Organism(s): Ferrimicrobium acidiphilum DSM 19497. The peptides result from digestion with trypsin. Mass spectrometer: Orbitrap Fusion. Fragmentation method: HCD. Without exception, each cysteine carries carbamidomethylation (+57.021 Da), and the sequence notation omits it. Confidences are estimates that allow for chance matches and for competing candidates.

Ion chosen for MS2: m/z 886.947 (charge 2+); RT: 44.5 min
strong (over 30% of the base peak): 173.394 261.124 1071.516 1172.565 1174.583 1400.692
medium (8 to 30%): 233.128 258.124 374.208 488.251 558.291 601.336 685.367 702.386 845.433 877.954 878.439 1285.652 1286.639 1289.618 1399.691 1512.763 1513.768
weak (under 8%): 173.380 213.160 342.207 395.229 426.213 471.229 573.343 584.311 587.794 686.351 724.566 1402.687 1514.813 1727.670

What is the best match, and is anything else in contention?
PYLNLTPETWYFTK
Confidence: high, 99%

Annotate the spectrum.
395.23 y3 +FTK, 558.29 y4 +Y, 1071.52 y8, 1172.57 y9 +T, 1285.65 y10 +L, 1399.69 y11 +N, 1512.76 y12 +L, 261.12 b2 +PY, 374.21 b3 +L, 488.25 b4 +N, 601.34 b5 +L, 702.39 b6 +T, 471.23 b4-NH3, 584.31 b5-NH3, 233.13 a2, 573.34 a5, 878.44 prec-NH3^2+, 1400.69 y11 M+1, 1513.77 y12 M+1

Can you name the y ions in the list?
y3, y4, y8, y9, y10, y11 and y12.

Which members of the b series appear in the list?
b2, b3, b4, b5 and b6.

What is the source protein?
Periplasmic oligopeptide-binding protein (oppA, A0A0D8FXN5), residues 613 to 626.